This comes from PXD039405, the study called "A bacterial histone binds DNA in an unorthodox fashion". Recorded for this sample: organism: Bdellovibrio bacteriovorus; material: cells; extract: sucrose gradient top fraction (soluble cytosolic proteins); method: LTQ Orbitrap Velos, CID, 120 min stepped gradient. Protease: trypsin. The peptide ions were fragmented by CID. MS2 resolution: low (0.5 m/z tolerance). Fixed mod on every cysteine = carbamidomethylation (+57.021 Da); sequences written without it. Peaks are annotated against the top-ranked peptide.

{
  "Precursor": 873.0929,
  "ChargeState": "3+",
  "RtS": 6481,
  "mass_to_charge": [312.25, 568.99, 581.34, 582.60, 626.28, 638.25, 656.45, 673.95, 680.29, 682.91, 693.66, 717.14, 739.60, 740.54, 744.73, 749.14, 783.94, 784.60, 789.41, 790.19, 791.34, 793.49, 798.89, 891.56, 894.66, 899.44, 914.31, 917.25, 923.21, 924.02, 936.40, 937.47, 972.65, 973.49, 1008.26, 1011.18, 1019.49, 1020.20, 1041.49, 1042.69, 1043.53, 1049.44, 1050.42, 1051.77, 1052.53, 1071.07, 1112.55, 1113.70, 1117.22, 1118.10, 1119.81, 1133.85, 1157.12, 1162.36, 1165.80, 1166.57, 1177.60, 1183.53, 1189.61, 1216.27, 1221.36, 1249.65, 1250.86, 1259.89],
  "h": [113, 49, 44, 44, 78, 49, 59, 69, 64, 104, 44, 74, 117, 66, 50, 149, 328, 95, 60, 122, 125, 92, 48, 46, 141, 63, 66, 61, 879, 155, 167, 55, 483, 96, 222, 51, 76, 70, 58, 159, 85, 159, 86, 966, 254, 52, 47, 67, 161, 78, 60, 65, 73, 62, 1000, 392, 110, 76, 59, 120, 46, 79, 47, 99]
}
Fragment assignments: 581.34: y(5) | 680.29: y(6) +V | 936.40: y(8) +QQ | 1049.44: y(9) +L | 1249.65: y(11) +SI | 894.66: y(16)++ | 923.21: y(17)++ +G | 972.65: y(18)++ +V | 1008.26: y(19)++ +A | 1051.77: y(20)++ +S | 1117.22: y(21)++ +M | 1165.80: y(22)++ +P | 1216.27: y(23)++ +T | 1259.89: y(24)++ +S | 791.34: y(7)-NH3 | 749.14: y(13)-H2O++ | 1042.69: y(20)-H2O++ | 937.47: y(8) M+1 | 1050.42: y(9) M+1
Proposed peptide: VSTPMSAVGASDQHSILQQVM(ox)EGTK
Estimated probability: 99%
Molecular formula: C108H181N31O40S2
Calculated mass: 2616.2524 Da
Bond coverage: 14 of 24
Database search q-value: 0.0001
Protein match: Glucose-6-phosphate isomerase (B9G79_14760, A0A1Z3NBC0)
Residues: 269-293
Organism: Bdellovibrio bacteriovorus